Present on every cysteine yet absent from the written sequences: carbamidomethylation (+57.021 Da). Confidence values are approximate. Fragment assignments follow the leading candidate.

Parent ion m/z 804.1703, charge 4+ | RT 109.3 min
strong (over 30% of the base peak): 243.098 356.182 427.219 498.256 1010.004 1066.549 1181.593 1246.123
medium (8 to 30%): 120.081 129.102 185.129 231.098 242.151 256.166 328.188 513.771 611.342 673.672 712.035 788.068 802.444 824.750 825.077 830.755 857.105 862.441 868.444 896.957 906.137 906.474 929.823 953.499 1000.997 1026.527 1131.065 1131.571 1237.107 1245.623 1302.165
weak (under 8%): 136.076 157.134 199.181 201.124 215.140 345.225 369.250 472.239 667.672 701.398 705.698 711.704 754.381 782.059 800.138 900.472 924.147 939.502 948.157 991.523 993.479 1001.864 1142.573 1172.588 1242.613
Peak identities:
  157.134 internal-LA-CO
  185.129 internal-LA
  215.140 internal-LT
  231.098 internal-TE
  242.151 internal-LQ
  243.098 b2
  256.166 internal-LAA
  328.188 a3
  345.225 y3
  356.182 b3
  369.250 internal-LAAL
  427.219 b4
  472.239 internal-LQTE
  498.256 b5
  513.771 y9²⁺
  611.342 b6
  673.672 y18³⁺
  701.398 y6
  754.381 y20³⁺
  788.068 y21³⁺
  802.444 y7
  830.755 y22³⁺
  868.444 y15²⁺
  896.957 y16²⁺
  906.137 y24³⁺
  906.474 y24³⁺+i
  929.823 y25³⁺
  939.502 y8
  953.499 y26³⁺
  1000.997 y18-H2O²⁺
  1010.004 y18²⁺
  1026.527 y9
  1066.549 y19²⁺
  1131.065 y20²⁺
  1131.571 y20²⁺+i
  1172.588 y21-H2O²⁺
  1181.593 y21²⁺
  1237.107 y22-NH3²⁺
  1242.613 y11
  1245.623 y22²⁺
  1246.123 y22²⁺+i
  1302.165 y23²⁺
Candidates:
1. (+42.01)-AELAALLQTEIPEGRSHLTDSHTNLERVA (0.99)
PTMs: acetylation on the N-terminus
Molecular formula: C137H225N41O48
Monoisotopic mass: 3212.6426 Da
Cleavages seen: 18 of 28
Source protein: Abl interactor 2 (LOC113500553, A0A7E5W970)
Residues: 2-30
Species: Trichoplusia ni
Measured neutral mass: 3212.652 Da

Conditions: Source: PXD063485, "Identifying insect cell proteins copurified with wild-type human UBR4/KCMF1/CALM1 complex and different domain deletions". Species: Trichoplusia ni. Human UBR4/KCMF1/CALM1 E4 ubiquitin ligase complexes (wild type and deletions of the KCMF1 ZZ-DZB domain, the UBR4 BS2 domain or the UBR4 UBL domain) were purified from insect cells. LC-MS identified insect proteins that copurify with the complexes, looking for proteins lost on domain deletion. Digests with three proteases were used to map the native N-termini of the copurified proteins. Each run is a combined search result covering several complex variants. The protein sample was treated with Asp-N for digestion. Peptides were fragmented with HCD and the spectra were recorded on Orbitrap Exploris 480.